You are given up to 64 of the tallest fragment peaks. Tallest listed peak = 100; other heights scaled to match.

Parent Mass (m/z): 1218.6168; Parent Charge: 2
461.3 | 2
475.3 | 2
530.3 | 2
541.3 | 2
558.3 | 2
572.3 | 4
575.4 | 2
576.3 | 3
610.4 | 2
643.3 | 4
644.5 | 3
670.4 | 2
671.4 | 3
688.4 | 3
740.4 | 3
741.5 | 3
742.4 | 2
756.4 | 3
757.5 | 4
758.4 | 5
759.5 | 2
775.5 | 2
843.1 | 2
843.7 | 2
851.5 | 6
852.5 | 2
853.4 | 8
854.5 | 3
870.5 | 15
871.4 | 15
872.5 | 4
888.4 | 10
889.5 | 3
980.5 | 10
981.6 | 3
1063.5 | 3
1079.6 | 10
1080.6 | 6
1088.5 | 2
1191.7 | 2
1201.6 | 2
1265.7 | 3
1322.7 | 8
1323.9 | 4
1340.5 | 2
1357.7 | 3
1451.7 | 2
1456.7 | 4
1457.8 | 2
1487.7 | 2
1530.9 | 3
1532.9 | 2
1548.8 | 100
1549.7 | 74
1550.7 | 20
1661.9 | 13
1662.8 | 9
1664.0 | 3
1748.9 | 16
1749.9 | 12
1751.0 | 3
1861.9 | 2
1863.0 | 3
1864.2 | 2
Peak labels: y4 475.3; y5 576.3; y8 851.5; y9 980.5; y10 1079.6; y11 1265.7; y12 1322.7; y14 1548.8; y15 1661.9; y16 1748.9; b5 575.4; b6 688.4; b7 775.5; b8 888.4; b12 1357.7; b13 1456.7; y14-H2O 1530.9; b6-NH3 671.4; b7-H2O 757.5; b7-NH3 758.4; b8-H2O 870.5; b8-NH3 871.4; b7-NH3 isotope 759.5; y8 isotope 852.5; b8-NH3 isotope 872.5; b8 isotope 889.5; y9 isotope 981.6; y10 isotope 1080.6; y12 isotope 1323.9; b13 isotope 1457.8; y14 isotope 1549.7; y15 isotope 1662.8; y16 isotope 1749.9
ID: FLEANLSLPEGWVESSTTSLQK (99%)
PTMs: none
Chemical formula: C109H170N26O37
Protein's organism: Trypanosoma brucei
Order taken from the database: F1-N5, P9-E10, S15-T17, S19-K22

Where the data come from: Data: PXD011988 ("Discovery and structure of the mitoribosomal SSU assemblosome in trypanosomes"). Organism of origin: Trypanosoma brucei brucei TREU927. Experimental condition: strain: TREU927; material: affinity-purified mitoribosomal small subunit assembly intermediate. Digest: trypsin. The measurements were made on LTQ Orbitrap Elite. Fragments were measured at unit resolution, so match them within 0.5 m/z.